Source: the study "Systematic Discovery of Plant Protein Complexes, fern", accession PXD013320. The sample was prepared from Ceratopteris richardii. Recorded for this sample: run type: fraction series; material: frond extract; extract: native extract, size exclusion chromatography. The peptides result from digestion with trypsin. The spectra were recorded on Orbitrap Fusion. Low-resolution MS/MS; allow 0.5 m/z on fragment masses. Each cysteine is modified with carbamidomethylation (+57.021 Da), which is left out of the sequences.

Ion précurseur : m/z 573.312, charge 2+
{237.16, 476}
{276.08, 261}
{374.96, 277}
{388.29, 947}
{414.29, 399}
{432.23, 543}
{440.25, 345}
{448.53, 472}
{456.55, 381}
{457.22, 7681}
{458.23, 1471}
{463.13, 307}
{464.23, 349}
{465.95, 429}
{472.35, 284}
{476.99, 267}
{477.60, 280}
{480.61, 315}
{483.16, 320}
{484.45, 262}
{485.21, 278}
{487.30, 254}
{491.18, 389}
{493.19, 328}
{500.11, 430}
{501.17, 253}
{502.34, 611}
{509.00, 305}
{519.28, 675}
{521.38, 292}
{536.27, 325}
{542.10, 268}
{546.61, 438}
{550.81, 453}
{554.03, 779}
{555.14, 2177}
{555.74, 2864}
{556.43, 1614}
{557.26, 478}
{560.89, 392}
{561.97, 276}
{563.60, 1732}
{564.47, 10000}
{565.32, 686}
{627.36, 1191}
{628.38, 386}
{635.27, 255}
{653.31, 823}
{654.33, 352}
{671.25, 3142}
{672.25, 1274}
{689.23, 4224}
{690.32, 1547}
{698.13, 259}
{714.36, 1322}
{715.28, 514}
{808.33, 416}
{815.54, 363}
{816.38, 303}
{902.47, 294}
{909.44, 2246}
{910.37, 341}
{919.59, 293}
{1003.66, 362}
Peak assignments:
precursor-H2O++	564.47
y4+	457.22
b8+	689.23
b8-H2O+	671.25
y5+	556.43
b8+ M+1	690.32
y4+ M+1	458.23
y7+	714.36
b8-H2O+ M+1	672.25
y6+	627.36
b6+	519.28
b5+	432.23
y7+ M+1	715.28
y5+ M+1	557.26
a6+	491.18
y6+ M+1	628.38
y4-NH3+	440.25
y9+	902.47
Interpretation: AATSTSAVPVNK (confidence 99%)
PTMs: none | Calculated monoisotopic mass: 1144.6088 Da | Matched intensity: 60% | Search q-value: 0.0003 | Protein match: coproporphyrinogen oxidase (KP509_38G006300, A0A8T2Q2A6) | Residues: 163-174 | Protein's organism: Ceratopteris richardii | Order not shown by the fragments: A1-T3, S4-T5, P9-K12